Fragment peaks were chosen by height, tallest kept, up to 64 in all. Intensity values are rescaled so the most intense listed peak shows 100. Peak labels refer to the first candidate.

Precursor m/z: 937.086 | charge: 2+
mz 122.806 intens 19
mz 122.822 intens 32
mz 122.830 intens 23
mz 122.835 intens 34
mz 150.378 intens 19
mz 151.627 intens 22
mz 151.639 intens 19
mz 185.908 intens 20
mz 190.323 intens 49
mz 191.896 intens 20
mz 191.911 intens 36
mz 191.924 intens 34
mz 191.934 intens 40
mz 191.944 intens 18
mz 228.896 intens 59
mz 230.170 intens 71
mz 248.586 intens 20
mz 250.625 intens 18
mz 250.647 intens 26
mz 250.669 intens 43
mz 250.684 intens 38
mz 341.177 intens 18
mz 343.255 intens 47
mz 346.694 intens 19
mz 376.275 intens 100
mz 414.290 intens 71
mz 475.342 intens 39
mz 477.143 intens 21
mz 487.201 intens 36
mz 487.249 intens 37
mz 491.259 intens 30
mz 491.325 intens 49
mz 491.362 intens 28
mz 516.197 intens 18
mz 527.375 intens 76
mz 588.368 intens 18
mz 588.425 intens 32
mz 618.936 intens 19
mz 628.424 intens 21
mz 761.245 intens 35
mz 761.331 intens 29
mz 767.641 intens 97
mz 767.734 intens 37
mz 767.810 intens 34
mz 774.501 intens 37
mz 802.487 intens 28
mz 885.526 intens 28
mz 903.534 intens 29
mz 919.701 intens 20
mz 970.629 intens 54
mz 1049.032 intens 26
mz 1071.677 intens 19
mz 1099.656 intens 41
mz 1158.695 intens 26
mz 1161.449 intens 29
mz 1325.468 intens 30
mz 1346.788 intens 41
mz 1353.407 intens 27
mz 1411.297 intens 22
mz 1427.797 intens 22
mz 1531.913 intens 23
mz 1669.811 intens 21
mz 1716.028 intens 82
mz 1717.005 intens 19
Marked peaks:
  376.28 y1
  475.34 y2
  588.43 y3
  774.50 y4
  970.63 y6
  1071.68 y7
  1158.70 y8
  1346.79 y10
  343.26 b1
  414.29 b2
  527.38 b3
  628.42 b4
  802.49 b6
  903.53 b7
  1099.66 b9
  885.53 b7-H2O
  230.17 whole tag
Best match: (+229.16)-LAITSSTPVWLVK(+229.16) (99%)
Chemical formula: C83[13C]8H151N17[15N]2O22
Calculated mass: 1872.1490 Da
Matched intensity: 35%
Bonds covered: 11 of 12

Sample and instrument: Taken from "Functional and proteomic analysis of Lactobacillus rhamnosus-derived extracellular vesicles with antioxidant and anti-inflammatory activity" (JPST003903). The biological source of the sample is Lacticaseibacillus rhamnosus. The sample: strain: BS-Pro-8 (KCTC 15876BP); material: bacterial vesicles (extracellular vesicles and cell-derived vesicles, pooled); method: TMT 6-plex, nano-LC C18, Orbitrap Exploris 480; tmt channels: extracellular vesicles and cell-derived vesicles. The sample was digested using trypsin. For these spectra the fragmentation method was HCD.